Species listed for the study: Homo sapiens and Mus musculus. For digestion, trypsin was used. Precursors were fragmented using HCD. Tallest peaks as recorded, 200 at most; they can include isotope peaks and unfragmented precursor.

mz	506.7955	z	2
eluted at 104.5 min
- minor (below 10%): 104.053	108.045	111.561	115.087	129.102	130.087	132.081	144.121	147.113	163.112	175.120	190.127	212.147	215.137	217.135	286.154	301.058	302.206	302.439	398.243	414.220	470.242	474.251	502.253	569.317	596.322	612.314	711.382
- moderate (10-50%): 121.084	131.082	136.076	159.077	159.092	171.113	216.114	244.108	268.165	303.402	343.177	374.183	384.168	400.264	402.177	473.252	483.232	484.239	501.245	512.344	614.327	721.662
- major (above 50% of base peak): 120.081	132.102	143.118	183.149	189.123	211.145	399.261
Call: SAGWVIPIGL
Assignment confidence: firm, 99%
Modified residues: none | Formula: C49H77N11O12 | Calculated monoisotopic mass: 1011.5753 Da | Mass error: +1.1 ppm | Intensity explained: 67% | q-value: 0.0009 | Neutral mass: 1011.576 Da
Annotation: 131.08 a2 | 132.10 y1 | 159.08 b2 | 159.09 imm(W) | 171.11 y2-H2O | 183.15 IP-CO internal | 189.12 y2 | 190.13 y2 13C | 211.15 IP internal | 212.15 IP internal 13C | 216.11 GW-CO internal | 244.11 GW internal | 268.17 PIG internal | 286.15 WV internal | 302.21 y3 | 343.18 GWV internal | 374.18 a4 | 384.17 b4-H2O | 399.26 y4 | 400.26 y4 13C | 402.18 b4 | 473.25 a5 | 483.23 b5-H2O | 484.24 b5-H2O 13C | 501.25 b5 | 502.25 b5 13C | 512.34 y5 | 596.32 b6-H2O | 614.33 b6 | 711.38 b7